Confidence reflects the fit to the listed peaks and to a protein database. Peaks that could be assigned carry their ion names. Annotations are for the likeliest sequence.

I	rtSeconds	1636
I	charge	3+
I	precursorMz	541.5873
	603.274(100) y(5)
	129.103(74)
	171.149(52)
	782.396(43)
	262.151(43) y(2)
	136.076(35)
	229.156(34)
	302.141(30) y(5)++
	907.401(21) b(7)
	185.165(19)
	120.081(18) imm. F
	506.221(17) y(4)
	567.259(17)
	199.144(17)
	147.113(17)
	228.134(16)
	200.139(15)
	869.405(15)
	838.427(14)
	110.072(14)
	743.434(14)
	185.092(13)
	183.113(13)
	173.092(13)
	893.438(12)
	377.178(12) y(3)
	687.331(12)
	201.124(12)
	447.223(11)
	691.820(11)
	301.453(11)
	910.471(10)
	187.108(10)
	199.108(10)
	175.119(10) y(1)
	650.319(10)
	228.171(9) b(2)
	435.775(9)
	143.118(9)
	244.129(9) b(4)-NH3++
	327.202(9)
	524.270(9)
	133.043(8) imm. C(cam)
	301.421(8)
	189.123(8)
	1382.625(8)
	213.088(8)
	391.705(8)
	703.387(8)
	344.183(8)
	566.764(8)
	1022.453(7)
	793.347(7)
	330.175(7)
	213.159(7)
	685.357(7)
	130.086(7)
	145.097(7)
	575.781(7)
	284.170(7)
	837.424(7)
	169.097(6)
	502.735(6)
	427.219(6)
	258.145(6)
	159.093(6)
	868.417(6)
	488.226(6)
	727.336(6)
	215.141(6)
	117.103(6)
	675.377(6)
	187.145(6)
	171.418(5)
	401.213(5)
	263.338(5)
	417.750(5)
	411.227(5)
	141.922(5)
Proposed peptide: VKEFC(cam)ENLPEDSR
ID confidence: 0.99
Also possible: -
PTMs: carbamidomethylation on C5 | Chemical formula: C68H107N19O25S | Calculated mass: 1621.7406 Da | Precursor error: -0.3 ppm | Share of listed intensity explained: 25% | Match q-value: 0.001 | Protein match: Protein phosphatase 2, regulatory subunit A, beta a (ppp2r1ba, A5PMV7) | Organism: Danio rerio | Measured neutral mass: 1621.740 Da | Stretches of unproven order: V1-K2, E3-N7

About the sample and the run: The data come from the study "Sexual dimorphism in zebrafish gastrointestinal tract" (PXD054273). The material is from Danio rerio. Label-free proteomics of the zebrafish gastrointestinal tract to identify proteins underlying sexual dimorphism in digestion, absorption and drug metabolism. Conditions of this sample: material: gastrointestinal tract. Cleavage enzyme: trypsin. These are HCD spectra acquired on Q Exactive HF.